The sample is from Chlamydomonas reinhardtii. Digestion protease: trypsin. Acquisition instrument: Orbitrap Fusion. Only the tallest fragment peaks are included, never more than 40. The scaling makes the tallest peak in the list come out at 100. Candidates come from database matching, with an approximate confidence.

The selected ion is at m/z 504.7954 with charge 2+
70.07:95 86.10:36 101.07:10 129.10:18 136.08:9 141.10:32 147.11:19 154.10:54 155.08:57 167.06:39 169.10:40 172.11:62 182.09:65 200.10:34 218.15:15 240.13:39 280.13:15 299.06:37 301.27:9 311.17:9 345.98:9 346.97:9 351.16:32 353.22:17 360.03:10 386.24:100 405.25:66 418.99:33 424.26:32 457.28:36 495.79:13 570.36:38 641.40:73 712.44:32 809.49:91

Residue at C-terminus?
Lysine (K)

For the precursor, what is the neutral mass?
By the relation M = (m/z − 1.00728) × 2, M is 1007.576 Da.

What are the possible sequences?
QAPAALAPAAK 0.99

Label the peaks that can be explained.
y1 147.11
y2 218.15
y4 386.24
y5 457.28
y6 570.36
y7 641.40
y8 712.44
y9 809.49
y9++ 405.25
b2 200.10
y1-H2O 129.10
b2-H2O 182.09
b3-NH3 280.13
b4-NH3 351.16
a1 101.07
a2 172.11
precursor-H2O++ 495.79
internal AP-CO 141.10
internal AP 169.10
internal APA 240.13
internal APAA 311.17
internal PAAL 353.22
internal PAALA 424.26
Imm-P 70.07
Imm-L/I 86.10

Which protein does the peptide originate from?
BSD domain-containing protein (CHLRE_06g284000v5, A0A2K3DPU2), residues 525 to 535.